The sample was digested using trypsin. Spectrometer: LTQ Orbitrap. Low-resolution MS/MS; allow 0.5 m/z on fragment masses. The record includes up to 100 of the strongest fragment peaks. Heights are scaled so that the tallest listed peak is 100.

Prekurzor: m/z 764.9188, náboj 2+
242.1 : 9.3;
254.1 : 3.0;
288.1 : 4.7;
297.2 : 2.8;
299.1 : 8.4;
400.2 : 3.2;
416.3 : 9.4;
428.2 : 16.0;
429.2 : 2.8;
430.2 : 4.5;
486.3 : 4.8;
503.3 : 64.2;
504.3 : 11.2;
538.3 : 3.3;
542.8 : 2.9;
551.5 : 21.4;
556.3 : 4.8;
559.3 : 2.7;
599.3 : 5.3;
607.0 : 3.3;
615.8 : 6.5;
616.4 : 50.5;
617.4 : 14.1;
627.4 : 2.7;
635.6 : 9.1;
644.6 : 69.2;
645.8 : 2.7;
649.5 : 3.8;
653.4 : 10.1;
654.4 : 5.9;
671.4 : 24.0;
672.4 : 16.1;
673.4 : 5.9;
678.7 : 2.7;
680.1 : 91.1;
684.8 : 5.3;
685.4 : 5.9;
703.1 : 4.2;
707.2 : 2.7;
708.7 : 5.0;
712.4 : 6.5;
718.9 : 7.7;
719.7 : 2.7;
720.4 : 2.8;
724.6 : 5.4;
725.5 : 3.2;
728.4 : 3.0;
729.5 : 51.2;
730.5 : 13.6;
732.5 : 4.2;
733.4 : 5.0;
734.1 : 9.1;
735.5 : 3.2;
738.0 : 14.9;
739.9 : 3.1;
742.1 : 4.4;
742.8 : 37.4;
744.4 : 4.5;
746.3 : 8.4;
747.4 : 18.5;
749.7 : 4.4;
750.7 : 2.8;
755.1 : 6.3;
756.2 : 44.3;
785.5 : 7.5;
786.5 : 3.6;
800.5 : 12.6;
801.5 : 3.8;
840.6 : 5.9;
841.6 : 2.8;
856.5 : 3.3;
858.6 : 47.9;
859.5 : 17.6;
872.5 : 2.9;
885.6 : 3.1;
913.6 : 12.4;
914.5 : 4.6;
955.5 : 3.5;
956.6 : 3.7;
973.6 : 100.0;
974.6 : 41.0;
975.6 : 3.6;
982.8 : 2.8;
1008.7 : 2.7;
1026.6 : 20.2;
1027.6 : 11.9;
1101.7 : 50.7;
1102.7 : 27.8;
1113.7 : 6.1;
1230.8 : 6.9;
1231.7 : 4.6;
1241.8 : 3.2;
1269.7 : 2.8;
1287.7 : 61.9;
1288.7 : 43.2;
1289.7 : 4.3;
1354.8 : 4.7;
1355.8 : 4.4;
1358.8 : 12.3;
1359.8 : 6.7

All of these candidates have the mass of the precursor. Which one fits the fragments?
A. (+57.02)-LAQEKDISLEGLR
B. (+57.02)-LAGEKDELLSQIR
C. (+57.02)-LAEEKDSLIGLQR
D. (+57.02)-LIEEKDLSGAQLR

Answer: B, (+57.02)-LAGEKDELLSQIR. Totals of matched b and y ions: 11 for A, 28 for B, 9 for C and 13 for D.

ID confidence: high
Fragment matches: 416.3: y3, 503.3: y4, 616.4: y5, 729.5: y6, 858.6: y7, 973.6: y8, 1101.7: y9, 551.5: y9²⁺, 1230.8: y10, 1287.7: y11, 644.6: y11²⁺, 1358.8: y12, 680.1: y12²⁺, 242.1: b2, 299.1: b3, 428.2: b4, 556.3: b5, 671.4: b6, 800.5: b7, 913.6: b8, 1026.6: b9, 1113.7: b10, 1241.8: b11, 1354.8: b12, 840.6: y7-H2O, 955.5: y8-H2O, 956.6: y8-NH3, 1269.7: y11-H2O, 635.6: y11-H2O²⁺, 538.3: b5-H2O, 653.4: b6-H2O, 400.2: a4, 756.2: parent-H2O²⁺, 429.2: b4 13C, 504.3: y4 13C, 617.4: y5 13C, 730.5: y6 13C, 801.5: b7 13C, 859.5: y7 13C, 914.5: b8 13C, 974.6: y8 13C, 1027.6: b9 13C, 1102.7: y9 13C, 1231.7: y10 13C, 1288.7: y11 13C, 1355.8: b12 13C, 1359.8: y12 13C